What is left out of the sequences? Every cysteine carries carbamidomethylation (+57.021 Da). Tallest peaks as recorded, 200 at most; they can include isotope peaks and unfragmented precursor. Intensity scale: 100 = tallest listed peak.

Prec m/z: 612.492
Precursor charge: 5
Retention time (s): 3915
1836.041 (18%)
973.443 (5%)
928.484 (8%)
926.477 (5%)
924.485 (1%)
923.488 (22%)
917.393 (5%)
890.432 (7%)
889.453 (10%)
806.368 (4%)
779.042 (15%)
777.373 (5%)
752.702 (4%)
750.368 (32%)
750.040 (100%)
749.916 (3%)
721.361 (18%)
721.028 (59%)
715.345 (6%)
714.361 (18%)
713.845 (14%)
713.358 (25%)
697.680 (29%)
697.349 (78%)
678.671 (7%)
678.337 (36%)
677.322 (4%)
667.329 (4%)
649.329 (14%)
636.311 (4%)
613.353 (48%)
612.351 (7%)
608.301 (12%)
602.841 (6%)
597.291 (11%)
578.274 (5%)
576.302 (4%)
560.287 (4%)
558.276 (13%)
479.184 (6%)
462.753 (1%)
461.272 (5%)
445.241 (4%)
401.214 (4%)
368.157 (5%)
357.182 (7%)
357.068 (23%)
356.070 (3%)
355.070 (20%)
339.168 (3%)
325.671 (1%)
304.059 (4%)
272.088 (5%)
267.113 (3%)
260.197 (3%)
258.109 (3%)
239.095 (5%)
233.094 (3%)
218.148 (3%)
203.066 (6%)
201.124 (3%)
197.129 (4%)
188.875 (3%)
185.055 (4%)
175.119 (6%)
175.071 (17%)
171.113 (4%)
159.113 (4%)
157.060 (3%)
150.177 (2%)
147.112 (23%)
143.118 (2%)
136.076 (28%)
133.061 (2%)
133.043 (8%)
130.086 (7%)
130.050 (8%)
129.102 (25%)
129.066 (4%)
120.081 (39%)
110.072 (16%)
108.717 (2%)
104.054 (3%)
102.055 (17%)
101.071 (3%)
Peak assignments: [(147.112, "y1+ +K"), (260.197, "y2+ +L"), (461.272, "y4+ +SN"), (576.302, "y5+ +D"), (713.358, "y6+ +H"), (357.182, "y6++"), (923.488, "y8+ +PL"), (713.845, "y12++"), (636.311, "y16+++"), (401.214, "b4+"), (677.322, "b6+ +EF"), (339.168, "b6++"), (806.368, "b7+ +E"), (129.102, "y1-H2O+"), (130.086, "y1-NH3+"), (649.329, "a6+"), (368.157, "int TEH"), (101.071, "imm. Q"), (102.055, "imm. E"), (110.072, "imm. H"), (120.081, "imm. F"), (133.043, "imm. C(cam)"), (136.076, "imm. Y"), (714.361, "y6+ iso1"), (924.485, "y8+ iso1")]
Likeliest peptide: SGKQEFECSVTEHIPEYNPLHDSNLK 90%
Mods: only the fixed ones | Molecular formula: C132H200N36O46S | Monoisotopic mass: 3057.4138 Da | Bonds covered: 11 of 25 | Order not fixed by the main ion series: S1-Q4, E5-F6, C8-V10, T11-I14, P15-N18, P19-L20, S23-N24

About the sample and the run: This one is from Drosophila melanogaster. Experimental condition: strain: w1118; material: sperm from seminal vesicles; time: 7 days old; medium: cornmeal medium. Digested with trypsin. These spectra were measured on Q Exactive.